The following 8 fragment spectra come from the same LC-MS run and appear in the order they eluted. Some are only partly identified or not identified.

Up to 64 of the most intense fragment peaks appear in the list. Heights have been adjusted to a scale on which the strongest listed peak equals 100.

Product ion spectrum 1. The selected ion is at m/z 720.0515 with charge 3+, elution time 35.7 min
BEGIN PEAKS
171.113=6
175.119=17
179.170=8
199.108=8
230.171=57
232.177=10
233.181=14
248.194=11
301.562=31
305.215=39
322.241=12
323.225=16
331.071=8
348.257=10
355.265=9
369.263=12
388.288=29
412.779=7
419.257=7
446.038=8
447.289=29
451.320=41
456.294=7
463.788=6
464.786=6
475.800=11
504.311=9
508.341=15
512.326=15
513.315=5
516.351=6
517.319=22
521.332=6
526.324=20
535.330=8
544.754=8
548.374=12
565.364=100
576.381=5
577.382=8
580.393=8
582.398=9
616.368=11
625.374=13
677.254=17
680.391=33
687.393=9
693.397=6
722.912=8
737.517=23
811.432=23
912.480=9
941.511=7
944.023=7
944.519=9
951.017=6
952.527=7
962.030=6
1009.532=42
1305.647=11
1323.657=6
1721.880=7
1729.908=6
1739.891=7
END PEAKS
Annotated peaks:
451.320  y1
508.341  y2
565.364  y3
680.391  y4
811.432  y5
737.517  b1
369.263  b1(2+)
412.779  b2(2+)
456.294  b3(2+)
535.330  b5(2+)
1323.657  y11-H3PO4
447.289  b3-H2O(2+)
475.800  b4-H2O(2+)
526.324  b5-H2O(2+)
625.374  b7-H3PO4(2+)
687.393  precursor-H3PO4(3+)
305.215  cleaved tag
Top hit: [TMTpro]-K[TMTpro]SSGTPT[Phospho]MN[Deamidated]GGK[TMTpro]
Probability correct: 90%
Calculated monoisotopic mass: 2157.1323 Da | Protein match: Fibroblast growth factor 12 (Fgf12, P61329) | Taxon: Mus musculus | Neutral mass: 2157.133 Da

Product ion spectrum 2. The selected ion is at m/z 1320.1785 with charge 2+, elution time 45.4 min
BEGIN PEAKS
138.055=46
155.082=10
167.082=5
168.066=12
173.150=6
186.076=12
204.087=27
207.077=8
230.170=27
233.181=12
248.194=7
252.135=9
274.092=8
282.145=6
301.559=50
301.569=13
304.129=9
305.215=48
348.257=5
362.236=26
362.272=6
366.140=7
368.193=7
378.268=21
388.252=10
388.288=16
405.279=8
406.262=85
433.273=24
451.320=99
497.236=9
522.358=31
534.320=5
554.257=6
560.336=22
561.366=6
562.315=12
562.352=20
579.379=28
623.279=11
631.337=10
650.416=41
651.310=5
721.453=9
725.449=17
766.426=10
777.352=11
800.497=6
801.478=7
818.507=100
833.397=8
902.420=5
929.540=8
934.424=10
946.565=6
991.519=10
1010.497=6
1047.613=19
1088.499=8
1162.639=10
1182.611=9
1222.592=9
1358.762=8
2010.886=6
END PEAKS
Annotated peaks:
451.320  y1
579.379  y2
650.416  y3
721.453  y4
818.507  y5
946.565  y6
1047.613  y7
1162.639  y8
1358.762  y10
406.262  b1
560.336  b3
561.366  y2-H2O
562.352  y2-NH3
801.478  y5-NH3
929.540  y6-NH3
1182.611  b10-H3PO4
378.268  a1
155.082  int PG
252.135  int PGP
282.145  int PPS
368.193  int QPAA
497.236  int PPSSQ
554.257  int PPSSQG
305.215  cleaved tag
Top hit: [TMTpro]-TPGPPSSQGS[Phospho]PVDTQPAAQK[TMTpro] with an M+1 precursor
Probability correct: 50%
Close rivals: [TMTpro]-TPGPPS[Phospho]SQGSPVDTQPAAQK[TMTpro] with an M+1 precursor (confidence 30%); [TMTpro]-TPGPPSS[Phospho]QGSPVDTQPAAQK[TMTpro] with an M+1 precursor (confidence 20%)
Too few site-determining ions to place the modification firmly.
Protein match: Synaptojanin-1 (Synj1, Q8CHC4) | Taxon: Mus musculus | Neutral mass: 2638.342 Da (M+1 peak)

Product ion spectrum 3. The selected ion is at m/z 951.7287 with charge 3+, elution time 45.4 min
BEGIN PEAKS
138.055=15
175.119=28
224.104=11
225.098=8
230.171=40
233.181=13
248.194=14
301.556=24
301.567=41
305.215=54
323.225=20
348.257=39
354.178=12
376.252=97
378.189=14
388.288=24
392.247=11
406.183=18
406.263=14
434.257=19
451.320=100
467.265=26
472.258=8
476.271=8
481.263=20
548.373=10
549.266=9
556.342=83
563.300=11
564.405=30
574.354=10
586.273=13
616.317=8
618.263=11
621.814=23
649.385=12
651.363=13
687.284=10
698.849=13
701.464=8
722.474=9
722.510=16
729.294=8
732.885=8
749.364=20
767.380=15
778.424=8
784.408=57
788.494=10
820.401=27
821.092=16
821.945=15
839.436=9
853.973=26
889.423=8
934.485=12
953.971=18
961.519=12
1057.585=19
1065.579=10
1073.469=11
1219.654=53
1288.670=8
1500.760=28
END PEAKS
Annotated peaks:
451.320  y1
564.405  y2
701.464  y3
788.494  y4
434.257  b1
563.300  b2
749.364  b4
820.401  b5
889.423  b6-H3PO4
406.263  a1
305.215  cleaved tag
Top hit: [TMTpro]-EEGEAS[Phospho]S[Phospho]DS[Phospho]ESEVGQSHIK[TMTpro]
Probability correct: 30%
Close rivals: [TMTpro]-EEGEAS[Phospho]SDS[Phospho]ES[Phospho]EVGQSHIK[TMTpro] (confidence 25%); [TMTpro]-EEGEAS[Phospho]S[Phospho]DSES[Phospho]EVGQSHIK[TMTpro] (confidence 25%); [TMTpro]-EEGEASS[Phospho]DS[Phospho]ES[Phospho]EVGQSHIK[TMTpro] (confidence 15%)
Too few site-determining ions to place the modification firmly.
Protein match: NK-tumor recognition protein (Nktr, P30415) | Taxon: Mus musculus | Neutral mass: 2852.164 Da

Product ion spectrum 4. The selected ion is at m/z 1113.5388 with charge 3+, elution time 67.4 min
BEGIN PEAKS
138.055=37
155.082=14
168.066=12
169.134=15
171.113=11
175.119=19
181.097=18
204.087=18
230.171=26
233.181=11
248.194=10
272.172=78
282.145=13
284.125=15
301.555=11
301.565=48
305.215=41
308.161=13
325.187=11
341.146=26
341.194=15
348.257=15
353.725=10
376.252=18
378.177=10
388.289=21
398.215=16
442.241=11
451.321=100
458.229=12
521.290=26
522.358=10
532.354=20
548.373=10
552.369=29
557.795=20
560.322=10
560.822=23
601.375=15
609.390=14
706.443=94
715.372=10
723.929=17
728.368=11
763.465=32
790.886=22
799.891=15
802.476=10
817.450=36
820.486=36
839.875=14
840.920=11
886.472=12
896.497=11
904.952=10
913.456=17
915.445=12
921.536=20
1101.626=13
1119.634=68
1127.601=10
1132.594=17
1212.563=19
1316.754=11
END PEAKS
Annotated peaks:
451.321  y1
552.369  y2
609.390  y3
706.443  y4
353.725  y4(2+)
763.465  y5
820.486  y6
921.536  y7
1119.634  y9
560.322  y9(2+)
376.252  b1
532.354  b2
802.476  y6-H2O
1101.626  y9-H2O
601.375  b3-H3PO4
817.450  b5-H3PO4
1132.594  b8-H3PO4
1212.563  b8-H2O
348.257  a1
155.082  int GP
284.125  int PGE
325.187  int VQP
341.146  int GPGE
305.215  cleaved tag
560.822  y9(2+) iso1
Top hit: [TMTpro]-ARS[Phospho]TDSLDGPGEGS[Phospho]VQPVPTTGGPGTK[TMTpro] with an M+2 precursor
Probability correct: 65%
Close rivals: [TMTpro]-ARST[Phospho]DSLDGPGEGS[Phospho]VQPVPTTGGPGTK[TMTpro] with an M+2 precursor (confidence 15%); [TMTpro]-ARS[Phospho]TDS[Phospho]LDGPGEGSVQPVPTTGGPGTK[TMTpro] with an M+2 precursor (confidence 10%); [TMTpro]-ARSTDS[Phospho]LDGPGEGS[Phospho]VQPVPTTGGPGTK[TMTpro] with an M+2 precursor (confidence 5%)
Too few site-determining ions to place the modification firmly.
Protein match: Rho GTPase-activating protein 33 (Arhgap33, Q80YF9) | Taxon: Mus musculus | Neutral mass: 3337.595 Da (M+2 peak)

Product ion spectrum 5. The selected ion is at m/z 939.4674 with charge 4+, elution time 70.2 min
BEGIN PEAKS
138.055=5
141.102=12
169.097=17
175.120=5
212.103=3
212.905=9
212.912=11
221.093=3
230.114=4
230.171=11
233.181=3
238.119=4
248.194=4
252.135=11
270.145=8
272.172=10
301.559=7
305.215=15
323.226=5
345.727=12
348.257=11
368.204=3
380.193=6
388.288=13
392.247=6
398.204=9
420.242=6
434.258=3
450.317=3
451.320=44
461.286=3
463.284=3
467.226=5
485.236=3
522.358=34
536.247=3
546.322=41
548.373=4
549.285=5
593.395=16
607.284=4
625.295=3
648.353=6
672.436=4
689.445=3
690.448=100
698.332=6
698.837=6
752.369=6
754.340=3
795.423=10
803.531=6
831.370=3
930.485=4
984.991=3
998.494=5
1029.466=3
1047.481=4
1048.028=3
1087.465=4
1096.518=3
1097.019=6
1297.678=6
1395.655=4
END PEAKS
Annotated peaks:
451.320  y1
522.358  y2
593.395  y3
690.448  y4
345.727  y4(2+)
803.531  y5
392.247  b1
463.284  b2
831.370  b13(2+)
672.436  y4-H2O
546.322  b3-H3PO4
930.485  b7-H3PO4
1395.655  b11-H3PO4
698.332  b11-H3PO4(2+)
141.102  int PA-CO
169.097  int PA
212.103  int TQ-H2O
230.114  int TQ
252.135  int PAT-H2O
270.145  int PAT
398.204  int PATQ
485.236  int PATQS
305.215  cleaved tag
698.837  b11-H3PO4(2+) iso1
Top hit: [TMTpro]-SAT[Phospho]PATDGRAT[Phospho]PATEESTVPATQSSALPAAK[TMTpro] with an M+2 precursor
Probability correct: 85%
Close rivals: something unlisted (confidence 15%)
Calculated monoisotopic mass: 3751.8204 Da | Protein match: CaM kinase-like vesicle-associated protein (Camkv, Q3UHL1) | Taxon: Mus musculus | Neutral mass: 3753.840 Da (M+2 peak)

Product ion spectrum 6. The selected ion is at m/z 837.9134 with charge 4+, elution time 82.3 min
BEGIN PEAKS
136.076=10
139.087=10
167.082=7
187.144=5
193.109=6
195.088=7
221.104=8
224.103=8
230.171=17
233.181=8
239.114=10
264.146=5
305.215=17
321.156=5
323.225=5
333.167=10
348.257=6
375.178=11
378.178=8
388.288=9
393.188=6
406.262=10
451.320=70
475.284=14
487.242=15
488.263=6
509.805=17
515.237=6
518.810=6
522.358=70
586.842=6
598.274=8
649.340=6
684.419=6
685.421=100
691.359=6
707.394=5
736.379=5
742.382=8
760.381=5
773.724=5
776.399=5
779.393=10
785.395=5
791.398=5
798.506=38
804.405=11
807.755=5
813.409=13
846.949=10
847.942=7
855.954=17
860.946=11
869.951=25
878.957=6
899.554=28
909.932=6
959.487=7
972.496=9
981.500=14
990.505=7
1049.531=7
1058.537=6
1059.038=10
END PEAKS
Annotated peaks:
451.320  y1
522.358  y2
685.421  y3
798.506  y4
899.554  y5
518.810  y6(2+)
406.262  b1
509.805  y6-H2O(2+)
586.842  y8-H2O(2+)
707.394  y11-H3PO4(2+)
804.405  y12-NH3(2+)
475.284  b2-H3PO4
691.359  b4-H3PO4
649.340  b9-H3PO4(2+)
813.409  b13-H3PO4(2+)
869.951  b14-H3PO4(2+)
909.932  b14-H2O(2+)
195.088  int GH
221.104  int HT-H2O
239.114  int HT
393.188  int PGHT
136.076  immonium Y
305.215  cleaved tag
Top hit: [TMTpro]-TS[Phospho]SESIYSRPGSSIPGS[Phospho]PGHTIYAK[TMTpro] with an M+1 precursor
Probability correct: 60%
Close rivals: [TMTpro]-TSS[Phospho]ESIYSRPGSSIPGS[Phospho]PGHTIYAK[TMTpro] with an M+1 precursor (confidence 20%); [TMTpro]-TSSES[Phospho]IYSRPGSSIPGS[Phospho]PGHTIYAK[TMTpro] with an M+1 precursor (confidence 10%); something unlisted (confidence 10%)
Too few site-determining ions to place the modification firmly.
Protein match: Actin-binding LIM protein 1 (Ablim1, Q8K4G5) | Taxon: Mus musculus | Neutral mass: 3347.624 Da (M+1 peak)

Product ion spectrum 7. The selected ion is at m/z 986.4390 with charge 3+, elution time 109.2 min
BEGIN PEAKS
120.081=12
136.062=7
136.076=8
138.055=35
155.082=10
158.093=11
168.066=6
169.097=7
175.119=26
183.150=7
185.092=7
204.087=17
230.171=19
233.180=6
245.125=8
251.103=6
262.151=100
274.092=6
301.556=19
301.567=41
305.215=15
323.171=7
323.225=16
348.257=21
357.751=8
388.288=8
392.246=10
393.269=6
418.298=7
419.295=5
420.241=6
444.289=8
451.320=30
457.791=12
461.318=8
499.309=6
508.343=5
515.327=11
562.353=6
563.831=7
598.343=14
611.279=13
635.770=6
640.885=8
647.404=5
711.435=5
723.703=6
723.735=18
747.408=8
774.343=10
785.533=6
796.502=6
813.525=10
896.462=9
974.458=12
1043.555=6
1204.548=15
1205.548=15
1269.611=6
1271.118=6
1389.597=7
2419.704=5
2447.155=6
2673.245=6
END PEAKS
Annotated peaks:
175.119  y1
262.151  y2
611.279  y5
774.343  y6
974.458  y8
1204.548  y10
461.318  b1
813.525  b5
457.791  b6(2+)
158.093  y1-NH3
245.125  y2-NH3
515.327  b2-NH3
796.502  b5-NH3
785.533  a5
120.081  immonium F
136.076  immonium Y
305.215  cleaved tag
1205.548  y10 iso1
Top hit: [TMTpro]-RAPLATM[Oxidation]ES[Phospho]LS[Phospho]DTESLYSFDSR with an M+1 precursor
Probability correct: 80%
Close rivals: something unlisted (confidence 20%)
Neutral mass: 2956.295 Da (M+1 peak)

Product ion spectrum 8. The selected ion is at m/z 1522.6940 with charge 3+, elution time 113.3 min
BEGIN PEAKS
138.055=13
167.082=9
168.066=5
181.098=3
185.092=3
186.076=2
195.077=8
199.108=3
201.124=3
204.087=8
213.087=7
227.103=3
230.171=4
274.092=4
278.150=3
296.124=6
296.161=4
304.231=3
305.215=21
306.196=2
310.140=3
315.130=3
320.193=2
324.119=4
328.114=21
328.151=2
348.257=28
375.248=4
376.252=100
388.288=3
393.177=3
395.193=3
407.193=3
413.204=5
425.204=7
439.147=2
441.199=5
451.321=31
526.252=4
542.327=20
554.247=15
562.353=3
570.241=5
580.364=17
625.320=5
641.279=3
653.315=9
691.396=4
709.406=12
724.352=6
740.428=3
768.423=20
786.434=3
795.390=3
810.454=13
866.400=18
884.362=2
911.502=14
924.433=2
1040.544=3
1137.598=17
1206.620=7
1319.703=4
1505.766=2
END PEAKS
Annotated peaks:
451.321  y1
580.364  y2
709.406  y3
810.454  y4
911.502  y5
1040.544  y6
1137.598  y7
376.252  b1
866.400  b5
562.353  y2-H2O
691.396  y3-H2O
1206.620  y8-H3PO4
1319.703  y9-H3PO4
1505.766  y11-H3PO4
542.327  b3-H3PO4
768.423  b5-H3PO4
348.257  a1
181.098  int PT-H2O
185.092  int PD-CO
199.108  int PT
213.087  int PD
227.103  int PE
278.150  int PPT-H2O
296.161  int PPT
310.140  int PTE-H2O
315.130  int AQD
328.114  int PDD
328.151  int PTE
425.204  int EPPT
441.199  int PDDL
554.247  int PPTEE
570.241  int PDDLE
641.279  int PDDLEA
653.315  int PPTEEV
305.215  cleaved tag
Top hit: [TMTpro]-APS[Phospho]PEPPTEEVAAETNSTPDDLEAQDALS[Phospho]PETTEEK[TMTpro] with an M+2 precursor
Probability correct: 90%
Calculated monoisotopic mass: 4563.0487 Da | Protein match: NCK-interacting protein with SH3 domain (Nckipsd, Q9ESJ4) | Taxon: Mus musculus | Neutral mass: 4565.060 Da (M+2 peak)

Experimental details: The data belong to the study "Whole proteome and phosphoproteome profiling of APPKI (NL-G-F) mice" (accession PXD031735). This one is from Mus musculus. Sample details: material: brain. Digestion of the proteins employed trypsin. Mass spectrometer Q Exactive HF, fragmentation HCD.